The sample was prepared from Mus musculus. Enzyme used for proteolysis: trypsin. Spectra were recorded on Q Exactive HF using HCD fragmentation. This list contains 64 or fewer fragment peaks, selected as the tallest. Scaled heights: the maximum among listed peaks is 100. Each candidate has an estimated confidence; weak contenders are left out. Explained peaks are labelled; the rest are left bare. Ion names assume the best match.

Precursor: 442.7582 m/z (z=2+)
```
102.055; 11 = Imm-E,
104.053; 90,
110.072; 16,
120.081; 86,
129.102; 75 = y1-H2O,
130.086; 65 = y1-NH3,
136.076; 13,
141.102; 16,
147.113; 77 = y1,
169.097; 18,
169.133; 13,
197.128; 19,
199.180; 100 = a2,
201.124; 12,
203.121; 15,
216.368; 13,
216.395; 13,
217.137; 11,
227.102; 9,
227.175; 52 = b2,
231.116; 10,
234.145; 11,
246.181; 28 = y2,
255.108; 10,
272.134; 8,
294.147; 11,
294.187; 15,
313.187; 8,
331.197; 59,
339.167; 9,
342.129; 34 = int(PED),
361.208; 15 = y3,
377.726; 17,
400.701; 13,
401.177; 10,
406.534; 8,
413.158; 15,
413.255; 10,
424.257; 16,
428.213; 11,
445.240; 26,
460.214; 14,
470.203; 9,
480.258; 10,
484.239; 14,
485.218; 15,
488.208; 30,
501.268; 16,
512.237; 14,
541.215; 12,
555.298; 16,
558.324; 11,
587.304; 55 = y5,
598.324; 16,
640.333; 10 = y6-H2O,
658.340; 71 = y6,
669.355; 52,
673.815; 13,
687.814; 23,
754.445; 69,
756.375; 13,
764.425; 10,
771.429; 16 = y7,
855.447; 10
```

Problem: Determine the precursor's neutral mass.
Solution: Evaluating 2 × (m/z − 1.00728) gives 883.502 Da.

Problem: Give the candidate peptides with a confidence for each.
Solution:
  LLAPEDVK (confidence 99%)

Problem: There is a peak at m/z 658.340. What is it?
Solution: The signal at m/z 658.340 is annotated y6: the last 6 residues (APEDVK), charge 1+.

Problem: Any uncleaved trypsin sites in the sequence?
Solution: Count: 0.

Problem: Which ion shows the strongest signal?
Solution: Assignment for m/z 199.180: a2, i.e. the first 2 residues (LL), charge 1+, minus CO.